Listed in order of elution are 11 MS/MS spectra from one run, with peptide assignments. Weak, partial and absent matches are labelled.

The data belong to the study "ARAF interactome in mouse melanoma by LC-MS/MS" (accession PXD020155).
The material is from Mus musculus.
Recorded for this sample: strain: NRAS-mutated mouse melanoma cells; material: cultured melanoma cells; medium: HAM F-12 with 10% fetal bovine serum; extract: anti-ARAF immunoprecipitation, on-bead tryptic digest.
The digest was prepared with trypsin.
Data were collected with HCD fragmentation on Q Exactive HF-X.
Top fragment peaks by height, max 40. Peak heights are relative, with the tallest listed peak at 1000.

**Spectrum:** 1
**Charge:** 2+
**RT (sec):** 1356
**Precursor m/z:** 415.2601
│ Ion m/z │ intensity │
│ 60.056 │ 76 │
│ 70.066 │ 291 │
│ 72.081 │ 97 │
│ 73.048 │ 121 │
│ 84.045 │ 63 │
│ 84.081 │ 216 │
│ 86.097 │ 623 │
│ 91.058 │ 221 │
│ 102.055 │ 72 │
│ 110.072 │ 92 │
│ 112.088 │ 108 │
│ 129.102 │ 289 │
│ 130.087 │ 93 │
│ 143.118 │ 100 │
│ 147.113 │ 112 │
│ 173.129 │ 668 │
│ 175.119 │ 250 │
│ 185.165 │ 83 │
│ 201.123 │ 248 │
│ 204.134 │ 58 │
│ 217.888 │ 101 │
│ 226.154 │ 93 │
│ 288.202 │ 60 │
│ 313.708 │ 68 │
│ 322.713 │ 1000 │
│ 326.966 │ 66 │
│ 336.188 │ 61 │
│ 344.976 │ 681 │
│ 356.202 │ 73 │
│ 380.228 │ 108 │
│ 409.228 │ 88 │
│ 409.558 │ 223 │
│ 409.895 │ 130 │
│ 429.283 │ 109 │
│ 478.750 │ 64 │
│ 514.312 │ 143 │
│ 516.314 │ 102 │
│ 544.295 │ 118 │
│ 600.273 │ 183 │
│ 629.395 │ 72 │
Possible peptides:
#1 SLLSPKGK | 99%
Assignments: {"a2": 173.129, "Imm-L/I": 86.097, "Imm-P": 70.066, "y1-H2O": 129.102, "b2": 201.123, "Imm-K-NH3": 84.081, "y1": 147.113, "y4": 429.283, "y5": 516.314, "y1-NH3": 130.087, "y6": 629.395, "y2": 204.134}

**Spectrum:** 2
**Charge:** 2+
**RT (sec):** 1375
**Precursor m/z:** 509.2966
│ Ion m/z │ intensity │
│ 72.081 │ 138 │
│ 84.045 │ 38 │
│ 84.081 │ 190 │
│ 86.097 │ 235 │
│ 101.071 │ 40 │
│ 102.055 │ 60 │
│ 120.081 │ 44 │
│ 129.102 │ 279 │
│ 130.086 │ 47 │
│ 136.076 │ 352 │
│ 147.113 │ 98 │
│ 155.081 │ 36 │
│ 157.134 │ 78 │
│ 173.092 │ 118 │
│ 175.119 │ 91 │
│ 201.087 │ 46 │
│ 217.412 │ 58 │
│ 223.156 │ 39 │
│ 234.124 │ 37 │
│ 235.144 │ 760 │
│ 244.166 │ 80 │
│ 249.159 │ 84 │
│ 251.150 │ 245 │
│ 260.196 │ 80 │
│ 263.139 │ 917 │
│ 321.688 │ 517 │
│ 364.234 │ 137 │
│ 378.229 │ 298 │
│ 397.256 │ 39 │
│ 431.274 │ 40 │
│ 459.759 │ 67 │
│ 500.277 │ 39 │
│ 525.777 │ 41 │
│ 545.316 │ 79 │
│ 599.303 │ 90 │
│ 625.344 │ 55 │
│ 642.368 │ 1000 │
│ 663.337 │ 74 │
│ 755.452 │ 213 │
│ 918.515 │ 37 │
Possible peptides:
#1 VYLPNKQR | 99%
Assignments: {"y5": 642.368, "b2": 263.139, "a2": 235.144, "y5^2": 321.688, "Imm-Y": 136.076, "y6^2": 378.229, "Imm-L/I": 86.097, "y6": 755.452, "Imm-K-NH3": 84.081, "Imm-V": 72.081, "y1": 175.119, "y4": 545.316, "y7^2": 459.759, "y5-NH3": 625.344, "Imm-Q": 101.071, "y3": 431.274, "Imm-Q-NH3": 84.045, "y7": 918.515}

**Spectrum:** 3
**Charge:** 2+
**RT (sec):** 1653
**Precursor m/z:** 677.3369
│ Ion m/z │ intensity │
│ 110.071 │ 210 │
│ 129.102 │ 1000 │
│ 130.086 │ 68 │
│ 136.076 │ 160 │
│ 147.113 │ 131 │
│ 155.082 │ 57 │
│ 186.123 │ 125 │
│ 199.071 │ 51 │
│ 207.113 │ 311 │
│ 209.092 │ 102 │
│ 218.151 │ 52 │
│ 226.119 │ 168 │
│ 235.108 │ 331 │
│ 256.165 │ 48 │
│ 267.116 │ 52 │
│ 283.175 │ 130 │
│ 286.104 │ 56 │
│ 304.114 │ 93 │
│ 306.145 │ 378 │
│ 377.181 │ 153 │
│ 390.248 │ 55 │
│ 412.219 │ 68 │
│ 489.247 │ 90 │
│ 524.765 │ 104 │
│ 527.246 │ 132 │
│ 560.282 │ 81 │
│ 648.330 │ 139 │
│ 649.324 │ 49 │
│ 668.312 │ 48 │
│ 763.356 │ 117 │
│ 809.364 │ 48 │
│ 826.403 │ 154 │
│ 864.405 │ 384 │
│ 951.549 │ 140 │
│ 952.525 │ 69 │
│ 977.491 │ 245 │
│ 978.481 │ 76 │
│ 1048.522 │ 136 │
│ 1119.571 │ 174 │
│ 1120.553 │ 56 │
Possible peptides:
#1 AYAALTDEESRK | 99%
Assignments: {"y1-H2O": 129.102, "y7": 864.405, "b3": 306.145, "b2": 235.108, "a2": 207.113, "y8": 977.491, "y10": 1119.571, "Imm-Y": 136.076, "b4": 377.181, "y5": 648.330, "y9": 1048.522, "y1": 147.113, "y6": 763.356, "y9^2": 524.765, "y8^2": 489.247, "y10^2": 560.282, "y1-NH3": 130.086, "y3": 390.248, "int AAL": 256.165}

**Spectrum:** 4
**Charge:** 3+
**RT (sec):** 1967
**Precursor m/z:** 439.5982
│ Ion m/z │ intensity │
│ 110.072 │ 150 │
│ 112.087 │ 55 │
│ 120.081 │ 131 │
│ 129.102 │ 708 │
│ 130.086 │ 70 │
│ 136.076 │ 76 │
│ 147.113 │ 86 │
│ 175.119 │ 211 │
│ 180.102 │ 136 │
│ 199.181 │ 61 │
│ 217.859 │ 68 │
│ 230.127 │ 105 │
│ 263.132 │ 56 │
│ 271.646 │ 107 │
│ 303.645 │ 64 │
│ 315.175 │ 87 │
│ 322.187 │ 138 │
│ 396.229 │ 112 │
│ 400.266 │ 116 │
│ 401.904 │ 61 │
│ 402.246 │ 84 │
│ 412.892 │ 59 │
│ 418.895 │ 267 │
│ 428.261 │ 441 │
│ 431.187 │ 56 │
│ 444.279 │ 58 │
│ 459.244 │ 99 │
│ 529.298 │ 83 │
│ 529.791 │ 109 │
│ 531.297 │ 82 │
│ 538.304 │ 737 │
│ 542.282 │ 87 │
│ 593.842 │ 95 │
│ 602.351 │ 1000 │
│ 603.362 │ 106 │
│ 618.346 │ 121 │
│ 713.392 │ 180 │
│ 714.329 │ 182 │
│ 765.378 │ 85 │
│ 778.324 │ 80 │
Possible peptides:
#1 IKQRLFENLR | 99%
Assignments: {"y9^2": 602.351, "y8^2": 538.304, "y1": 175.119, "Imm-F": 120.081, "y6^2": 396.229, "y8-NH3^2": 529.791, "y9-NH3^2": 593.842, "y3": 402.246, "y8-H2O^2": 529.298, "y9^3": 401.904, "Imm-R-NH3": 112.087}

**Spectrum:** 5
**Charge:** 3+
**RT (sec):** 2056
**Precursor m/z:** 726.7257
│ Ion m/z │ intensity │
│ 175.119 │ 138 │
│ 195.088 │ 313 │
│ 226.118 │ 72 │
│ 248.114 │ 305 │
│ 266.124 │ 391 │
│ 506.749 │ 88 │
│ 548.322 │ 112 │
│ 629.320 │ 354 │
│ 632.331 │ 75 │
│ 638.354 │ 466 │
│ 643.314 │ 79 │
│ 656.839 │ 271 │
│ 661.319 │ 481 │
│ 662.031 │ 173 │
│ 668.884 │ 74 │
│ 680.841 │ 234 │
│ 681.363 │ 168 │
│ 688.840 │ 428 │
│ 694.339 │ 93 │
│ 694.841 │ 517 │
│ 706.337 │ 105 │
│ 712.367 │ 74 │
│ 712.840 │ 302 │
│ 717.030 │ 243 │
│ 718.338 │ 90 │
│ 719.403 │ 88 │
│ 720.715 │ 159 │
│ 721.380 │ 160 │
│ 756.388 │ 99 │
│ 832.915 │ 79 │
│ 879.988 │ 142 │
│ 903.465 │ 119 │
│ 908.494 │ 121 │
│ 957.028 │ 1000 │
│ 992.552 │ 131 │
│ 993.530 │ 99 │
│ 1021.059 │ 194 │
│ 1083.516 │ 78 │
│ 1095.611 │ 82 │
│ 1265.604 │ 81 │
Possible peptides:
#1 HGAPGPSHTVAAPQAAAAAALRR | 90%
Assignments: {"y20^2": 957.028, "y20^3": 638.354, "b3": 266.124, "b2": 195.088, "b3-H2O": 248.114, "y22^2": 1021.059, "y21^3": 662.031, "p-H2O^3": 720.715, "y18^2": 879.988, "y1": 175.119, "y21^2": 992.552, "y19^2": 908.494, "y11^2": 548.322, "b22-H2O^2": 993.530, "b11^2": 506.749, "b12": 1083.516, "y14^2": 668.884, "int PQ": 226.118}

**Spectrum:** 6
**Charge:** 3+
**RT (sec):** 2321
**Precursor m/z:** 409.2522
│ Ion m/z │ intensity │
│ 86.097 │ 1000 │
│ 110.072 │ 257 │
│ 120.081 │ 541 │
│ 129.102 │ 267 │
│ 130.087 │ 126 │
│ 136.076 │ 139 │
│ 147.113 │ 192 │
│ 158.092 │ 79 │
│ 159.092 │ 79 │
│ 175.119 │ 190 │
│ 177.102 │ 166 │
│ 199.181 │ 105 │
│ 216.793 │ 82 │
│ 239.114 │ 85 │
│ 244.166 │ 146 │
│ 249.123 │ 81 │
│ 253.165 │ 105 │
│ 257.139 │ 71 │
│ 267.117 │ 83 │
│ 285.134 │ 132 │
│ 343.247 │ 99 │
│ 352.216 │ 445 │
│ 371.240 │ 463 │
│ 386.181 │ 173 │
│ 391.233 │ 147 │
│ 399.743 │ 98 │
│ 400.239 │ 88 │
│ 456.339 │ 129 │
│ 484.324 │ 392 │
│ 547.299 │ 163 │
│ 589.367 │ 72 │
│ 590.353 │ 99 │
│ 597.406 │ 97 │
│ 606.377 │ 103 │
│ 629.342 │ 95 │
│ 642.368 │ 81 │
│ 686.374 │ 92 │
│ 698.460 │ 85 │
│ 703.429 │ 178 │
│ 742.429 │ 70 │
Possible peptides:
#1 RTLILTHFPK | 99%
Assignments: {"Imm-L/I": 86.097, "Imm-F": 120.081, "b3": 371.240, "b4": 484.324, "y1-H2O": 129.102, "Imm-H": 110.072, "y1": 147.113, "int THF": 386.181, "y3": 391.233, "y2": 244.166, "int HF": 285.134, "y1-NH3": 130.087, "a3": 343.247, "b5": 597.406, "y5": 629.342, "int TH": 239.114, "b6": 698.460, "int HF-CO": 257.139, "y6": 742.429}

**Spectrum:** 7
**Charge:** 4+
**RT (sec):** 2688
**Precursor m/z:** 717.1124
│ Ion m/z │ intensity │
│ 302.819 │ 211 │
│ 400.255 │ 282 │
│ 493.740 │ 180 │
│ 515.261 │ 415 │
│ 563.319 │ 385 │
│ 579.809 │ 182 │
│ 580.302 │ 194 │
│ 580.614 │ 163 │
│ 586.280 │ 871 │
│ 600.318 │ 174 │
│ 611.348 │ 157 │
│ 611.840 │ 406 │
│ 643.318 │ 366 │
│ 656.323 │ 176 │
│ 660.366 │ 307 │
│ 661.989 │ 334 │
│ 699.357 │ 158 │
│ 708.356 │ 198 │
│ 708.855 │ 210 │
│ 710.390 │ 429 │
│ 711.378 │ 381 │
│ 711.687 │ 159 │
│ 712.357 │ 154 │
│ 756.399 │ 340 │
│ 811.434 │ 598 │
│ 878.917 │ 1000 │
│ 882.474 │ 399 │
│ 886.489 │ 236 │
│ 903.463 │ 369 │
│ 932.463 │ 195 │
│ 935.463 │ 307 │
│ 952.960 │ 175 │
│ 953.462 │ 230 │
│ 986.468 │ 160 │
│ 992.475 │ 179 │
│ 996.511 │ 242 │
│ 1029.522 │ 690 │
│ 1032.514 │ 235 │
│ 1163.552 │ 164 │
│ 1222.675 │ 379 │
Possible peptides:
#1 HSGRQLTLQHHMGSADLNATFYGPVK | 90%
Assignments: {"b16^2": 878.917, "b16^3": 586.280, "y7": 811.434, "y6": 710.390, "y8": 882.474, "y5": 563.319, "b18^3": 661.989, "b17^2": 935.463, "y4": 400.255, "y9": 996.511, "b10^2": 579.809, "b18^2": 992.475}

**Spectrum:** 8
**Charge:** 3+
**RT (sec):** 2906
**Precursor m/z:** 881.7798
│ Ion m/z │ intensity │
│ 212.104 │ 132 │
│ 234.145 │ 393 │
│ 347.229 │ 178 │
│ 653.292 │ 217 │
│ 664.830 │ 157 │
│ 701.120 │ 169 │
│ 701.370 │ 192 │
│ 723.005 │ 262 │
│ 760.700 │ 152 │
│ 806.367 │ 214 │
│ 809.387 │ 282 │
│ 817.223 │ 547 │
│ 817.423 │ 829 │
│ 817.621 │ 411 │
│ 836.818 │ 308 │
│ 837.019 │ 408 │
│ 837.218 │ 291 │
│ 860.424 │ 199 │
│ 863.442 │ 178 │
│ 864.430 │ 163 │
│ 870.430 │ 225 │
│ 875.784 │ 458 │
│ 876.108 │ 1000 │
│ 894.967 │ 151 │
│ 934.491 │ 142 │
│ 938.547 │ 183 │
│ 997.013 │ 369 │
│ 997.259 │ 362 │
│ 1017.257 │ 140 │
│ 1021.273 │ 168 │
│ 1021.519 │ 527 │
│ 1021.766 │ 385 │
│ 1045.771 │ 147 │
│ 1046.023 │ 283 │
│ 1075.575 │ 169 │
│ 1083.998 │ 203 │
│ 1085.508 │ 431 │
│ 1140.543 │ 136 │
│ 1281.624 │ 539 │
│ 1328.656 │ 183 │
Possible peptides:
#1 QSDHQFLHQSNVFHHINNILSK | 60%
Assignments: {"p-NH3^3": 876.108, "y14-NH3^2": 817.423, "p-H2O^3": 875.784, "y2": 234.145, "b11-NH3^2": 653.292, "b18-NH3^2": 1083.998, "y8": 938.547, "y3": 347.229, "b19-NH3^2": 1140.543}

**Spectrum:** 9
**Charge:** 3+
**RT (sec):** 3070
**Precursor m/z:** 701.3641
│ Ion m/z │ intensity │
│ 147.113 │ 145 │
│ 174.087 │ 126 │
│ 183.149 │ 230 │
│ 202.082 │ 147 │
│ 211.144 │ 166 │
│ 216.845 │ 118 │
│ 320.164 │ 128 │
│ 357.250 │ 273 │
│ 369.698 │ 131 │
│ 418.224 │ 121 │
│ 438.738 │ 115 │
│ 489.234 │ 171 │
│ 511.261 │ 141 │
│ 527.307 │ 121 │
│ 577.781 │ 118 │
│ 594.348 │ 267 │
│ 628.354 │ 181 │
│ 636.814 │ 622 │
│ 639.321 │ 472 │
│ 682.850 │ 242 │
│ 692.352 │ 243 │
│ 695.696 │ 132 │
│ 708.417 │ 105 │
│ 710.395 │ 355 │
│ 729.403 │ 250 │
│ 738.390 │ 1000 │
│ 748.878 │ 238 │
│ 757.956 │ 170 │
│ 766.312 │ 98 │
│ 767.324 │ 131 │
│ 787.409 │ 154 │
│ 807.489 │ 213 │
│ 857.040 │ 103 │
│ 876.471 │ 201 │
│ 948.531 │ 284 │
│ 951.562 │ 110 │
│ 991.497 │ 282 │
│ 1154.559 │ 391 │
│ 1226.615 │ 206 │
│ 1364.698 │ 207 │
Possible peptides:
#1 (-17.03)-QGRSVQVPIYDFTTHSRK | 99%
Assignments: {"b7": 738.390, "b6": 639.321, "y9": 1154.559, "a7": 710.395, "b9": 948.531, "y8": 991.497, "y6": 729.403, "y11^2": 682.850, "int PI-CO": 183.149, "y11": 1364.698, "b11": 1226.615, "y7": 876.471, "y5": 628.354, "int PIYD": 489.234, "int PI": 211.144, "y13-H2O^2": 787.409, "y1": 147.113, "b5": 511.261, "p-NH3^3": 695.696, "b7^2": 369.698, "b6^2": 320.164, "y4": 527.307, "b8^2": 418.224, "y9^2": 577.781, "y7^2": 438.738}

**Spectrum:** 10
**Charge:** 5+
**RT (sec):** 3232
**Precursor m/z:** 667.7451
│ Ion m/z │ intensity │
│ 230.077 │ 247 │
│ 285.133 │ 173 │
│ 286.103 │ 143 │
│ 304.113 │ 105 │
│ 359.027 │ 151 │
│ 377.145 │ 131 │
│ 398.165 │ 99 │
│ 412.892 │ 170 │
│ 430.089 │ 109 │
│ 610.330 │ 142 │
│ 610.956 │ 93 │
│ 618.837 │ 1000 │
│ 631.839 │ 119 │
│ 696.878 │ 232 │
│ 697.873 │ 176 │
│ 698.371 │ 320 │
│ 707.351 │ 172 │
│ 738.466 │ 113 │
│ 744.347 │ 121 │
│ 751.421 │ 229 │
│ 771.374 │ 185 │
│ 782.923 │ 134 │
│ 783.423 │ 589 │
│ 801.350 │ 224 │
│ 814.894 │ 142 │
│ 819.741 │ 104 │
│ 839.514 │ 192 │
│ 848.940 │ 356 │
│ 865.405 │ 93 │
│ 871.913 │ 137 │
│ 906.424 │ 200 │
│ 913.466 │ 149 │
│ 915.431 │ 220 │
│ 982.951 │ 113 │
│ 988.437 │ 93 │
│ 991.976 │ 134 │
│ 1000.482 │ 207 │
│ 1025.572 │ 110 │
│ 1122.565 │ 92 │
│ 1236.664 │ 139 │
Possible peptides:
#1 HFSVNTDYPRPVQSNSLGVPNGETAPPLKGR | 90%
Assignments: {"y12^2": 618.837, "y14^2": 696.878, "b7": 801.350, "b16^2": 915.431, "b18^2": 1000.482, "b16-H2O^2": 906.424, "y8": 839.514, "b13^2": 771.374, "b2": 285.133, "b12^2": 707.351, "y12^3": 412.892, "y12-NH3^2": 610.330, "b14^2": 814.894, "y12": 1236.664, "b15^2": 871.913, "b18-NH3^2": 991.976, "y7": 738.466, "y10": 1025.572, "int PNGE": 398.165}

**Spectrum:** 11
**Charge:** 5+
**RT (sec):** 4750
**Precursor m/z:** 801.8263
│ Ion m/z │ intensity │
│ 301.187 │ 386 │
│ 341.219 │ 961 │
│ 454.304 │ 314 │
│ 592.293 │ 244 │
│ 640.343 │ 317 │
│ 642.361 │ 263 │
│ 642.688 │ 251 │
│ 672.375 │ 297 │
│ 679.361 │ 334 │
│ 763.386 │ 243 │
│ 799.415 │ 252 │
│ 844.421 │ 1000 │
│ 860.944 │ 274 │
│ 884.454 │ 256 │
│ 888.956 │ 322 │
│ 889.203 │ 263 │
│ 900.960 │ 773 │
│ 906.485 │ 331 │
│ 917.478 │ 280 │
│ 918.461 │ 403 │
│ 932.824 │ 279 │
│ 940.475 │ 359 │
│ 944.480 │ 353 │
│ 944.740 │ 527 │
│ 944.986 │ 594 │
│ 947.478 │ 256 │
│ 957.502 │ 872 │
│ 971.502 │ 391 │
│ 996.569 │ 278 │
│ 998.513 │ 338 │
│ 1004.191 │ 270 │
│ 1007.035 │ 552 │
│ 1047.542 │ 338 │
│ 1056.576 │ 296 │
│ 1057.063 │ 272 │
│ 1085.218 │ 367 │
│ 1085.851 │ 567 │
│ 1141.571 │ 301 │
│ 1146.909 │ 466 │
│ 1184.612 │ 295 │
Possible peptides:
#1 IVQLLGQNEVDYHQKQVVILSQDSFYRVLTSEQK | 90%
Assignments: {"y14^2": 844.421, "b3": 341.219, "y16^2": 957.502, "y15^2": 900.960, "y17^2": 1007.035, "y29^3": 1146.909, "y27^3": 1085.218, "y17-NH3^2": 998.513, "y11^2": 679.361, "b4": 454.304, "y18^2": 1056.576, "y30^3": 1184.612, "y23^3": 932.824, "y25^3": 1004.191, "b16^2": 947.478, "y5": 592.293}